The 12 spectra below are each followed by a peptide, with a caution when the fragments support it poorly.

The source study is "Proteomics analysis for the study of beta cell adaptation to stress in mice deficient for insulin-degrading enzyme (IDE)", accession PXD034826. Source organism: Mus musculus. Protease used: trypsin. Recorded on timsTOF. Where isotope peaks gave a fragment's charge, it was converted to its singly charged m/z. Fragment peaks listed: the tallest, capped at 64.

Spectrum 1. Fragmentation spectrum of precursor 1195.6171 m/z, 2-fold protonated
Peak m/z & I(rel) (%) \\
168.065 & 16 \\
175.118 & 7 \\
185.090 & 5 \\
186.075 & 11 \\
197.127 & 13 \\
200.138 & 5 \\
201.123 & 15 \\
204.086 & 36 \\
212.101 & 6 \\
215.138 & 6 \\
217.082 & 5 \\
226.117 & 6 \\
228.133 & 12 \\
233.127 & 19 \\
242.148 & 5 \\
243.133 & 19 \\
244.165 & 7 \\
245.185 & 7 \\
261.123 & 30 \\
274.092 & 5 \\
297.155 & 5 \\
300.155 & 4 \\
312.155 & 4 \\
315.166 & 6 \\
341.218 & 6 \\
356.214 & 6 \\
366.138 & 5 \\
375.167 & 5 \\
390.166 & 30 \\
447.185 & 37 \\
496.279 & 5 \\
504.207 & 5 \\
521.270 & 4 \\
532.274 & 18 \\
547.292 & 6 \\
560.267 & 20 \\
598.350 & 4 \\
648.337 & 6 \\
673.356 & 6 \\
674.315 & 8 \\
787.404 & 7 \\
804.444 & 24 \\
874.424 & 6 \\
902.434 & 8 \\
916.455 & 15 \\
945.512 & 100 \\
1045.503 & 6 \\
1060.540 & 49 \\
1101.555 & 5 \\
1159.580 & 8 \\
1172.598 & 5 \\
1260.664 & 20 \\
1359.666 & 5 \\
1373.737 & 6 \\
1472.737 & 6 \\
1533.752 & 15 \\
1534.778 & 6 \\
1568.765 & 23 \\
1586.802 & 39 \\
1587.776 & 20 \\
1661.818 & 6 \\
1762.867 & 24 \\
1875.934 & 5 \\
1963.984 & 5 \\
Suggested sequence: ELLASLTQC[Carbamidomethyl]LTVDPLSTSVWR with an M+1 precursor - highly likely
Modifications: carbamidomethylation on C9 | Matched intensity: 35% | Cleavages seen: 14 of 20 | Protein: Transmembrane protein 214 (Tmem214, Q8BM55) | Location: 384-404 | Measured neutral mass: 2389.220 Da (M+1 peak)
Peaks accounted for: {"y1": 175.118, "a2": 215.138, "b2": 243.133, "int(VDP)": 312.155, "b3": 356.214, "int(C[Carbamidomethyl]LT)": 375.167, "b5-H2O": 496.279, "y4": 547.292, "y5": 648.337, "y8": 945.512, "y9": 1060.540, "y10": 1159.580, "y11": 1260.664, "y12": 1373.737, "y13": 1533.752, "y14": 1661.818, "y15": 1762.867, "y16": 1875.934}

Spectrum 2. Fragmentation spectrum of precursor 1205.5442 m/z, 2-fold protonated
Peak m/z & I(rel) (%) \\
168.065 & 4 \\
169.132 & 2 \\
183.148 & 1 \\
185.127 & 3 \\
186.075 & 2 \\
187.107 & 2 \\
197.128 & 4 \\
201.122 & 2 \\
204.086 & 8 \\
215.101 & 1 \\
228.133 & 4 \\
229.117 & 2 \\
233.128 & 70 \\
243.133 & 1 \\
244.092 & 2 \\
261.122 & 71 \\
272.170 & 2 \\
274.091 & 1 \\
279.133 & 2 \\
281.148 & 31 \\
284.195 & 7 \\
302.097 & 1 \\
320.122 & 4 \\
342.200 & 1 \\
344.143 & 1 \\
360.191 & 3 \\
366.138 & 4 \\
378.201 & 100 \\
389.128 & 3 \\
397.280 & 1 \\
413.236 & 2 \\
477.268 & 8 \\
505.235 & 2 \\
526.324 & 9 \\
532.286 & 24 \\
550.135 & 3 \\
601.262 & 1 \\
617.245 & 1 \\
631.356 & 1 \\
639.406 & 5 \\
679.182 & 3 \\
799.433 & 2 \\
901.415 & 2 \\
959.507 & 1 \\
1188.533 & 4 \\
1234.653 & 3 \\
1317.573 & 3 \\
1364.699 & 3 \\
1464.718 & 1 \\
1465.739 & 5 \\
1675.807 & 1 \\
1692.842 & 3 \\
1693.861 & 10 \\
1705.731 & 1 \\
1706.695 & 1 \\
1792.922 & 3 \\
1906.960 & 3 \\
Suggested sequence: ALVLELC[Carbamidomethyl]C[Carbamidomethyl]NDESGEDVEVPYV - almost certain
Modifications: carbamidomethylation on C7 and carbamidomethylation on C8 | Matched intensity: 41% | Cleavages seen: 11 of 20 | Protein: Ubiquitin-like modifier-activating enzyme 1 (Uba1, Q02053) | Location: 1033-1053 | Measured neutral mass: 2409.074 Da
Peaks accounted for: {"b2": 185.127, "y2": 281.148, "b3": 284.195, "int(GED)": 302.097, "int(VLE)": 342.200, "int(EDV)": 344.143, "y3-H2O": 360.191, "y3": 378.201, "int(DESG)": 389.128, "b4": 397.280, "y4": 477.268, "b5": 526.324, "int(C[Carbamidomethyl]C[Carbamidomethyl]ND)": 550.135, "b6": 639.406, "b7": 799.433, "b10": 1188.533, "b11": 1317.573}

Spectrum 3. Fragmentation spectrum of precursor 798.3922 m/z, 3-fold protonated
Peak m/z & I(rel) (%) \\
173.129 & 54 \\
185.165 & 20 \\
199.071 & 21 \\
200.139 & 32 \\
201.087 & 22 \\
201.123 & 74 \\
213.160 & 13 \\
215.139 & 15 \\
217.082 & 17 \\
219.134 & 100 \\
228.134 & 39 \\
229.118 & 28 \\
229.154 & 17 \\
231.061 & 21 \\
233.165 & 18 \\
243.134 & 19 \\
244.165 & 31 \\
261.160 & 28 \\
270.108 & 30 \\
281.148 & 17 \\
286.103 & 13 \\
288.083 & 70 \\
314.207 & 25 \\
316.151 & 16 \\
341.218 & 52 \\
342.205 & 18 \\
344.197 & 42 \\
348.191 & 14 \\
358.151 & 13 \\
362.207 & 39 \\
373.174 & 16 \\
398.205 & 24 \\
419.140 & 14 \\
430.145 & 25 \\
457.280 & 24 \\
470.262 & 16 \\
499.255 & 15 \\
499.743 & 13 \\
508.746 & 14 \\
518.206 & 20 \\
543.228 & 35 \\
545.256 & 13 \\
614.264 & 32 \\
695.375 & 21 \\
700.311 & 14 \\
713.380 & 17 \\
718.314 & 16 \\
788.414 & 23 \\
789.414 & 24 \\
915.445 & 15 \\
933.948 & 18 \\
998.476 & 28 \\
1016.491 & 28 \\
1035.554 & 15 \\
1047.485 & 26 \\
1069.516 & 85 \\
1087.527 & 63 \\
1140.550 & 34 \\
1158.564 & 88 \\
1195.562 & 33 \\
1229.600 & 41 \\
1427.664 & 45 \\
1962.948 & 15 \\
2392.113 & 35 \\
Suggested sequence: TGPAATTLSDTAAAESLVDSSEVTV - highly likely
Modifications: none | Matched intensity: 40% | Cleavages seen: 9 of 24 | Protein: Protein disulfide-isomerase (P4hb, P09103) | Location: 135-159 | Measured neutral mass: 2392.155 Da
Peaks accounted for: {"y2-H2O": 201.123, "y2": 219.134, "a3": 228.134, "int(LSD)": 316.151, "b5": 398.205, "int(DSSE)": 419.140, "b6": 499.255, "b8-H2O": 695.375, "b8": 713.380, "b10": 915.445, "b11-H2O": 998.476, "b11": 1016.491, "b12-H2O": 1069.516, "b12": 1087.527, "b13-H2O": 1140.550, "b13": 1158.564, "b14": 1229.600, "b16-H2O": 1427.664}

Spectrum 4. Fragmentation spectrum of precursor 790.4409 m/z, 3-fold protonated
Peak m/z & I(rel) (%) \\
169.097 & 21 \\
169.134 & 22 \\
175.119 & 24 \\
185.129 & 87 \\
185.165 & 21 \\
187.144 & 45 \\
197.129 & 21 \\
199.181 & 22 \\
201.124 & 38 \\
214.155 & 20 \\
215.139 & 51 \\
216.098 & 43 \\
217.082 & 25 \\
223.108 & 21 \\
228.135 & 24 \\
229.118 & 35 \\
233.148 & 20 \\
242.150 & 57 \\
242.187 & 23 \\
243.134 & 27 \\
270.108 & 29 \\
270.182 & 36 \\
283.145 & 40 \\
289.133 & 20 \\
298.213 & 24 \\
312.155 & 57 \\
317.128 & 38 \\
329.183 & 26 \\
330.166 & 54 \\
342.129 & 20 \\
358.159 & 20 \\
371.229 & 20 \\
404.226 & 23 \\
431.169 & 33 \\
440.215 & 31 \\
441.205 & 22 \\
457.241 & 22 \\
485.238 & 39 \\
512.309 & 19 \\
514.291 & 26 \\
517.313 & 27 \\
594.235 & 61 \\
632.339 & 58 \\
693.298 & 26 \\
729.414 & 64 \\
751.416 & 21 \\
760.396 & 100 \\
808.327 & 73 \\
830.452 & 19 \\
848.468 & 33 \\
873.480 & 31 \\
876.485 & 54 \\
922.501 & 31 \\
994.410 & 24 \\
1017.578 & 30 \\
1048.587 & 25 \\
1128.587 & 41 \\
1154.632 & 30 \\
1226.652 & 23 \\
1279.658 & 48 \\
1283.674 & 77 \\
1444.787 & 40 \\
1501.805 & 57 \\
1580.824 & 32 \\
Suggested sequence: ALLDTLQLGPDALTVHLIHEVT - highly likely
Modifications: none | Matched intensity: 22% | Cleavages seen: 8 of 21 | Protein: Neutral alpha-glucosidase AB (Ganab, Q8BHN3) | Location: 62-83 | Measured neutral mass: 2368.301 Da
Peaks accounted for: {"b2": 185.129, "y2-H2O": 201.124, "int(GPD)": 270.108, "b3": 298.213, "y3-H2O": 330.166, "y4": 485.238, "b5": 514.291, "y14(2+)": 751.416, "y7-H2O": 830.452, "y7": 848.468, "y9": 1048.587, "y13": 1444.787, "y14": 1501.805}

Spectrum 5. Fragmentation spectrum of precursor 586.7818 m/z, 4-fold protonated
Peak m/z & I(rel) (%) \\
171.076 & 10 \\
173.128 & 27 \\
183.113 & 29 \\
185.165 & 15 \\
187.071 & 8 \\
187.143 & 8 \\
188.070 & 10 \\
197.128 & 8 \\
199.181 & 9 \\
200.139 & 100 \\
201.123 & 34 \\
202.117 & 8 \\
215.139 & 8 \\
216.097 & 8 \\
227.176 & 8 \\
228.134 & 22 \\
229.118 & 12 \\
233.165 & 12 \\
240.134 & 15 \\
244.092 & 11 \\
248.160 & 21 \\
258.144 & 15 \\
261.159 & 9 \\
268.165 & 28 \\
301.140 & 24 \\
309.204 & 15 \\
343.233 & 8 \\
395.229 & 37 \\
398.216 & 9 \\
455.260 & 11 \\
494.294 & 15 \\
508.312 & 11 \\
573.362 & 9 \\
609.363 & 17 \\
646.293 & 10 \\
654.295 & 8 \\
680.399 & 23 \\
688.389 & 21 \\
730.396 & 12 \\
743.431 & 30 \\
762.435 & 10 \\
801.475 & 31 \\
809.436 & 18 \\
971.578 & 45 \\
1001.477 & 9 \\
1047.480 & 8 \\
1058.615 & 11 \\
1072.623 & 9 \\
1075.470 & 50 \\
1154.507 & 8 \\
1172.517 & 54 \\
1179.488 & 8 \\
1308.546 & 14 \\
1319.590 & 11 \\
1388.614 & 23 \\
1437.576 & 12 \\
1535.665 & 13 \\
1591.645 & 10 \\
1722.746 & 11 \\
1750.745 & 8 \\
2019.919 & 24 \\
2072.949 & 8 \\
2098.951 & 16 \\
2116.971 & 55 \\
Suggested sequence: NLPGLVQEGEPFSEEATLFTK plus a calcium ion in place of two protons (+37.947 Da), site not determined - highly likely
Protein: Staphylococcal nuclease domain-containing protein 1 (Snd1, Q78PY7) | Location: 566-586 | Measured neutral mass: 2343.098 Da
Peaks accounted for: {"int(EG)": 187.071, "int(TL-CO)": 187.143, "int(TL-H2O)": 197.128, "a2": 200.139, "int(TL)": 215.139, "b2": 228.134, "int(LF-CO)": 233.165, "y2": 248.160, "int(LF)": 261.159, "int(LPG)": 268.165, "y3": 395.229, "y4": 508.312, "y5": 609.363, "y6": 680.399, "y7": 809.436, "a10": 1047.480, "b10": 1075.470, "b11-H2O": 1154.507, "b11": 1172.517, "b12": 1319.590, "b13-H2O": 1388.614, "b14": 1535.665, "y15": 1750.745, "y18": 2019.919, "y19-H2O": 2098.951, "y19": 2116.971}

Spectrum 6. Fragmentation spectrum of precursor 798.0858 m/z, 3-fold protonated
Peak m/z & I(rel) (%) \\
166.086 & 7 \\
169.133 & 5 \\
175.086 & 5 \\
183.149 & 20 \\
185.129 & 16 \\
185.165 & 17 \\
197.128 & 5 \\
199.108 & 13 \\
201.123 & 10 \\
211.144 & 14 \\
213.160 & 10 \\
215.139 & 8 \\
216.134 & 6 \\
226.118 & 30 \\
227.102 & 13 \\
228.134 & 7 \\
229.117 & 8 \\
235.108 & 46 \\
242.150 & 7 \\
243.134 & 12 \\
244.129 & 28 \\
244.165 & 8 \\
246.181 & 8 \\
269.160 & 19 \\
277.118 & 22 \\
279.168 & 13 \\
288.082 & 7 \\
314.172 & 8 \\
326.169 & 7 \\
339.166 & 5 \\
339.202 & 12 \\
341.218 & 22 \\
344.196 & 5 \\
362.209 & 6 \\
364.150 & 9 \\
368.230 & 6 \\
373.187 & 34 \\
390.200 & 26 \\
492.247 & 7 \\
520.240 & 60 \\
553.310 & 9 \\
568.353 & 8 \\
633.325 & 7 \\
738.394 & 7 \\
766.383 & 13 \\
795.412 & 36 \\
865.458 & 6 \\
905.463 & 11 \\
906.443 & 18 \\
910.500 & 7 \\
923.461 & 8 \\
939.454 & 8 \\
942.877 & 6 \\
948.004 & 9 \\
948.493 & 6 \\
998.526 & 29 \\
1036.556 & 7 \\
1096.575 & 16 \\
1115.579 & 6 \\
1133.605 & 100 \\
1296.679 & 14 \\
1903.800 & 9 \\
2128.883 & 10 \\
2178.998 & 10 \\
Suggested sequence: VLQAGVLDNWYPLQGGQGQVHL - almost certain
Modifications: none | Matched intensity: 35% | Cleavages seen: 13 of 21 | Protein: Extended synaptotagmin-1 (Esyt1, Q3U7R1) | Location: 413-434 | Measured neutral mass: 2391.236 Da
Peaks accounted for: {"a2": 185.165, "b2": 213.160, "int(AGV)": 228.134, "y2": 269.160, "int(PLQ)": 339.202, "b3": 341.218, "y3": 368.230, "y5": 553.310, "b6": 568.353, "y7": 738.394, "y8": 795.412, "y9-NH3": 906.443, "b9": 910.500, "y9": 923.461, "y10": 1036.556, "b10": 1096.575, "y11": 1133.605, "y12": 1296.679}

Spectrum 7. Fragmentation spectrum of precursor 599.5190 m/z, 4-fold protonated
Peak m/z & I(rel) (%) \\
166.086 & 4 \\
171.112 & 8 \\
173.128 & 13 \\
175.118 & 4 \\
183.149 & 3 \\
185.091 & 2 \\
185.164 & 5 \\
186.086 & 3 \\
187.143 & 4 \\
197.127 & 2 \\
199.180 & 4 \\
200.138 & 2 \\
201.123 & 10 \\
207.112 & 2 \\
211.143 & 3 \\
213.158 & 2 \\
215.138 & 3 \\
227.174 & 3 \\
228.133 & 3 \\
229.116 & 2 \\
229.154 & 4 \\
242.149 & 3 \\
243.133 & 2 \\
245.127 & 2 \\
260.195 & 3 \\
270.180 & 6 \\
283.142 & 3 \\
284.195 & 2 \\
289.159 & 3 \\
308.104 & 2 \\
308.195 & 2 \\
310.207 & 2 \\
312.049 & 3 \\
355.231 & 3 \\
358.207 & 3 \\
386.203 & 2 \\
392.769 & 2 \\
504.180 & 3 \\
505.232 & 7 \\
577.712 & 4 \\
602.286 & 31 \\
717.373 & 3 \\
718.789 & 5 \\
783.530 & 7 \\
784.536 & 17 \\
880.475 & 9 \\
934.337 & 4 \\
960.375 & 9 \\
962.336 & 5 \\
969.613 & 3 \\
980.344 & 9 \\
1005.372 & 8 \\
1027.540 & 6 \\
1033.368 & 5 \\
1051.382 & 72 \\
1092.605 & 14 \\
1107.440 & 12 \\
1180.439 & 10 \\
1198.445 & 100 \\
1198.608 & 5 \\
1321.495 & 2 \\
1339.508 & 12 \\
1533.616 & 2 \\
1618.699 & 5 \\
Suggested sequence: TVYFDFQVGEDPPLFPSENR, carrying a calcium ion in place of two protons (+37.947 Da) at an undetermined site - about even
Measured neutral mass: 2394.047 Da
Peaks accounted for: {"a2": 173.128, "y1": 175.118, "b2": 201.123, "y2": 289.159, "y4": 505.232, "y5": 602.286, "b11-H2O": 1321.495, "b11": 1339.508, "b13": 1533.616}

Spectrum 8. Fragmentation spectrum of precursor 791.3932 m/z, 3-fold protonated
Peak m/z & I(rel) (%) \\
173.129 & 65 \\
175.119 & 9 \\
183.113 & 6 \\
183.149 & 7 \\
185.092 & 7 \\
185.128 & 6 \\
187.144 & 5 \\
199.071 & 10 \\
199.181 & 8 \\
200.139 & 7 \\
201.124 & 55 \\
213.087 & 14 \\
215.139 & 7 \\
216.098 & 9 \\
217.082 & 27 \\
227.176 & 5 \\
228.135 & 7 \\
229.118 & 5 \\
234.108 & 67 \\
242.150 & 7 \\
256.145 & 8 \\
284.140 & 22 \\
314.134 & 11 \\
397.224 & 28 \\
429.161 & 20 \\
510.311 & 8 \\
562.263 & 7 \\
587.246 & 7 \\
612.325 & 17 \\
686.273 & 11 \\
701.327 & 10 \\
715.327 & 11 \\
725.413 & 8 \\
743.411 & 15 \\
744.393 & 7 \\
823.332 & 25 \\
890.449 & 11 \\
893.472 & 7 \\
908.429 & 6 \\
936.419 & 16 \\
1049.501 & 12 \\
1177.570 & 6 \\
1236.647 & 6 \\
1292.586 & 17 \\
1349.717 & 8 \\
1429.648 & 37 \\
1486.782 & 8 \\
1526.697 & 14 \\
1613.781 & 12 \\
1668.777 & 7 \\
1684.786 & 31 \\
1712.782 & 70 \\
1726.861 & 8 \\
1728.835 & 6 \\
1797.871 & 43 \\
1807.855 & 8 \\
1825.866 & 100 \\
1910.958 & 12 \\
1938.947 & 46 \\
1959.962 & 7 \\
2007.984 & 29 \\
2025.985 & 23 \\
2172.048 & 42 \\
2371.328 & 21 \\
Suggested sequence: VTPDTDWAHLLQDHPWLLSQ - highly likely
Modifications: none | Matched intensity: 38% | Cleavages seen: 8 of 19 | Protein: ATP-citrate synthase (Acly, Q91V92) | Location: 34-53 | Measured neutral mass: 2371.158 Da
Peaks accounted for: {"a2": 173.129, "b2-H2O": 183.113, "b2": 201.124, "y2-H2O": 216.098, "y2-NH3": 217.082, "y2": 234.108, "int(TPD)": 314.134, "int(PWL)": 397.224, "int(PDTD)": 429.161, "int(PWLL)": 510.311, "y6": 743.411, "y10": 1236.647, "y11": 1349.717, "y12": 1486.782, "y14-NH3": 1726.861, "y16": 1959.962, "b17-H2O": 2007.984, "b17": 2025.985, "y18": 2172.048}

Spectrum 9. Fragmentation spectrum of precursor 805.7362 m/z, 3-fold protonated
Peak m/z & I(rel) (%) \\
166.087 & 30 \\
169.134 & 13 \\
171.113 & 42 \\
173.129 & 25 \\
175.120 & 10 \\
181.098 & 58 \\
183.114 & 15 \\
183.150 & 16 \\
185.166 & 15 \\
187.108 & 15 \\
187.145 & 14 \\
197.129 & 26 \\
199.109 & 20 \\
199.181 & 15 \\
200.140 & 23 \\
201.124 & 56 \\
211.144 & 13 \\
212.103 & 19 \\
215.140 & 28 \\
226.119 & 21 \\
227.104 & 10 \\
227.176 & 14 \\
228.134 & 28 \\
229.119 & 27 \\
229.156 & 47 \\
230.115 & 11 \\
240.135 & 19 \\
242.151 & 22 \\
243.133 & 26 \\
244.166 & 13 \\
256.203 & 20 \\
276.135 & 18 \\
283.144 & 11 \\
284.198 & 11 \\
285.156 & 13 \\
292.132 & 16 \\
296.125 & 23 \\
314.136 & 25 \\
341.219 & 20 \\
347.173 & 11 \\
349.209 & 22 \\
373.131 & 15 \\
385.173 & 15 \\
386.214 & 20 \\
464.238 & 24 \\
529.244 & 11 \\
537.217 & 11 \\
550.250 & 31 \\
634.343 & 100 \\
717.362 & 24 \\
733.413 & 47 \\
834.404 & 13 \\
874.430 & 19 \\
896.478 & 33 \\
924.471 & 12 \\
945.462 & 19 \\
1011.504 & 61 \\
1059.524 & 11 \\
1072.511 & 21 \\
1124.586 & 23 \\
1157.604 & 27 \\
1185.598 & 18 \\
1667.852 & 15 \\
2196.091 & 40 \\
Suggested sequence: GPAGPGPGPGSGAAPEARSESPSRIR - less likely; else NLGLYGPTERTPN[Deamidated]VHFPQMSR - less likely
Measured neutral mass: 2414.187 Da
Peaks accounted for (best match): {"y1": 175.120, "b3": 226.119, "b4": 283.144, "y6-H2O(2+)": 349.209}

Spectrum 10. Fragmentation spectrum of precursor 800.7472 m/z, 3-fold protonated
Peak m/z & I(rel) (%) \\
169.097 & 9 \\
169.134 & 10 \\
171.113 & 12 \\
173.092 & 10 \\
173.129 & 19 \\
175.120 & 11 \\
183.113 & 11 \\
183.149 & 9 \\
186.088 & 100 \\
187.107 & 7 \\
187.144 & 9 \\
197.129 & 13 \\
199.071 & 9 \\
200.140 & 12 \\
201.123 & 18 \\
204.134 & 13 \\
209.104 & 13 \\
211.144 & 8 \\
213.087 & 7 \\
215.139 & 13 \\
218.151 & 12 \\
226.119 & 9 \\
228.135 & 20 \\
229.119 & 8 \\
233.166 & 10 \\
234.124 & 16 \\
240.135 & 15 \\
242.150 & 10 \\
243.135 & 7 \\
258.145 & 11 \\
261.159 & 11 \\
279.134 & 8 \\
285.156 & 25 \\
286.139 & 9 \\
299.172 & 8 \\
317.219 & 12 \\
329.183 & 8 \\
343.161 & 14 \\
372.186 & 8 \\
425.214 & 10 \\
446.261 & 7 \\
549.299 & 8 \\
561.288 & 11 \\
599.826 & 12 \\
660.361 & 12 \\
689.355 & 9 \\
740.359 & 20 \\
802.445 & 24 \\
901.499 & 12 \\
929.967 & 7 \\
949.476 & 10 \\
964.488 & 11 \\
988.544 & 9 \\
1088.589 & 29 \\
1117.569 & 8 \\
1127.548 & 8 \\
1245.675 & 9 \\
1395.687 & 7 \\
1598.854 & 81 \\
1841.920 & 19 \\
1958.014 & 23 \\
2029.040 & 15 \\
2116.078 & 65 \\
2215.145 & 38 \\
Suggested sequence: [Carbamidomethyl]-GAVSAVQQELDKESGALVDEVAK - more likely than not
Measured neutral mass: 2399.220 Da
Peaks accounted for: {"int(VS-H2O)": 169.097, "int(AV)": 171.113, "b2": 186.088, "int(VS)": 187.107, "y2-H2O": 200.140, "y2-NH3": 201.123, "int(EL-CO)": 215.139, "y2": 218.151, "int(VQ)": 228.135, "int(LD)": 229.119, "int(KE-H2O)": 240.135, "int(GAL)": 242.150, "int(EL)": 243.135, "int(KE)": 258.145, "b3": 285.156, "int(AVQ)": 299.172, "y3": 317.219, "int(AVSA)": 329.183, "b4": 372.186, "b5-H2O": 425.214, "y4": 446.261, "y5": 561.288, "y6": 660.361, "y9": 901.499, "y17(2+)": 929.967, "y10": 988.544, "y11": 1117.569, "b22(2+)": 1127.548, "y12": 1245.675, "b13-NH3": 1395.687, "y17-NH3": 1841.920, "y18": 1958.014, "y19": 2029.040, "y20": 2116.078, "y21": 2215.145}

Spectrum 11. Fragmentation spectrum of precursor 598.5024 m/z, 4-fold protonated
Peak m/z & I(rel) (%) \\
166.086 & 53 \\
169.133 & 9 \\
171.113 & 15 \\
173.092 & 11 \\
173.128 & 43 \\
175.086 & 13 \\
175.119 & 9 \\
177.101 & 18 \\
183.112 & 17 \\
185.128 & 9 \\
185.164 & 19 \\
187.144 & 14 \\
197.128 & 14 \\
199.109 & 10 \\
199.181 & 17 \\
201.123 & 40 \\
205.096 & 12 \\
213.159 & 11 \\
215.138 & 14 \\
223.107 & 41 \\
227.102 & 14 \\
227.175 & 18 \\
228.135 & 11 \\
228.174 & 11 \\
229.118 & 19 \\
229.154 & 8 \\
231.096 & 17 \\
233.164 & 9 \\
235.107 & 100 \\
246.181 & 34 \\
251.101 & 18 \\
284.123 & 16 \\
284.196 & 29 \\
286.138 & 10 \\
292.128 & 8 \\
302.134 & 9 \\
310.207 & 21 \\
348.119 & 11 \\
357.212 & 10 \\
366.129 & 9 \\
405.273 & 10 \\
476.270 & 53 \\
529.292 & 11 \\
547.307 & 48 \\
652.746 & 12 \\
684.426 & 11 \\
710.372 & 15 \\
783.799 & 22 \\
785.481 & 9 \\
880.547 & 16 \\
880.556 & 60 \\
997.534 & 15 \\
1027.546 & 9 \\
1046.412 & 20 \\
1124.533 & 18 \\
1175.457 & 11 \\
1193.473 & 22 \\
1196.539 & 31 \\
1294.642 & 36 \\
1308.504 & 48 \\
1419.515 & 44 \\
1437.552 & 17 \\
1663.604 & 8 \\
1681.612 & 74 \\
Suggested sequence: DFPEYTFAIADEEDYATEVK and a calcium ion in place of two protons (+37.947 Da), position not fixed by the fragments - about even
Measured neutral mass: 2389.980 Da
Peaks accounted for: {"y2-NH3": 229.154, "y2": 246.181, "int(ATE-H2O)": 284.123, "int(ATE)": 302.134, "y3-H2O": 357.212, "y4": 476.270, "y5-H2O": 529.292, "y5": 547.307, "y6": 710.372, "b10-H2O": 1175.457, "b10": 1193.473, "b11": 1308.504, "b12": 1437.552, "b14-H2O": 1663.604, "b14": 1681.612}

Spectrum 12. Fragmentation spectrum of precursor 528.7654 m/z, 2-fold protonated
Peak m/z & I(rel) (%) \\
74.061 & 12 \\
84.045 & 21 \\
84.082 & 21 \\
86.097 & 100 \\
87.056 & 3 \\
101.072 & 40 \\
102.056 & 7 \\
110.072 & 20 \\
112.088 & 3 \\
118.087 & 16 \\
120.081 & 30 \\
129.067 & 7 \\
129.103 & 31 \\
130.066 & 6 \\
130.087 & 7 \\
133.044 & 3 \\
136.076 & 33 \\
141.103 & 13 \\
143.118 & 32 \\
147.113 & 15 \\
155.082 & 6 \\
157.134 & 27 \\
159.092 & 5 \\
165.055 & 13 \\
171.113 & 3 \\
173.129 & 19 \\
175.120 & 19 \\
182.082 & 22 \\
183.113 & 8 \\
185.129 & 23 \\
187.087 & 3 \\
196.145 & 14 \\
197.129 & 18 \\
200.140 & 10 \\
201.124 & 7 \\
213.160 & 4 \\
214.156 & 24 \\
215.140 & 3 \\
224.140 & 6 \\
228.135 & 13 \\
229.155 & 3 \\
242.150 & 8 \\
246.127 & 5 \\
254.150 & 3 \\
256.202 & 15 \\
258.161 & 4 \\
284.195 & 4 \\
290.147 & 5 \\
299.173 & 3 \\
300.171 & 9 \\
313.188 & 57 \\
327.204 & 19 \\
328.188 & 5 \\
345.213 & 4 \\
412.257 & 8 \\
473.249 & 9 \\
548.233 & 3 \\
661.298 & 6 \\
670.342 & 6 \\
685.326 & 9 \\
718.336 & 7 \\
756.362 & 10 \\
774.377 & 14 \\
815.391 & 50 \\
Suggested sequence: QLPGLEEDR - about even
Measured neutral mass: 1055.516 Da
Peaks accounted for: {"Imm-E-H2O": 84.045, "Imm-L/I": 86.097, "a1": 101.072, "Imm-E": 102.056, "Imm-R-NH3": 112.088, "y1": 175.120, "a2": 214.156, "b2-H2O": 224.140, "b2": 242.150, "y2": 290.147, "y4": 548.233, "y6": 718.336, "y7": 815.391}